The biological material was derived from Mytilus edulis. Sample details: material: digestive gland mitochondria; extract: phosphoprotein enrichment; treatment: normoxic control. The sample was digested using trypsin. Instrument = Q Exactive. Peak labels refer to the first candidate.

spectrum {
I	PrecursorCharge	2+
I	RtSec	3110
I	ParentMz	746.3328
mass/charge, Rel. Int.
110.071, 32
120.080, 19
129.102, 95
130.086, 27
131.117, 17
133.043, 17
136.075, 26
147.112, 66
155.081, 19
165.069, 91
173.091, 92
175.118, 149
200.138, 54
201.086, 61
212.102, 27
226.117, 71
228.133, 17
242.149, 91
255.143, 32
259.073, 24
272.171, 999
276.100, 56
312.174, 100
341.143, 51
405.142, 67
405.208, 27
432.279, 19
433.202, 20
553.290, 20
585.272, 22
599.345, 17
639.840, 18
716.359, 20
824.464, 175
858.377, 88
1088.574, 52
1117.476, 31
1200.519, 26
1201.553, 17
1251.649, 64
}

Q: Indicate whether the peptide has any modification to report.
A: Yes, as follows: oxidation on M3 and carbamidomethylation on C4.

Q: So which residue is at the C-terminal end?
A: Arginine [R].

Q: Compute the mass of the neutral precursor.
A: M = (m/z − 1.00728) × 2 = 1490.651 Da.

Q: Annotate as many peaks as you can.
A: 110.071 (Imm-H), 133.043 (Imm-C(cam)), 175.118 (y1), 200.138 (a2), 228.133 (b2), 312.174 (y2), 585.272 (y5), 858.377 (y7), 1117.476 (y9), 1200.519 (y10-CH4SO)

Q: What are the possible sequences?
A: NIM(+15.99)C(+57.02)VSWSADHR (confidence 90%)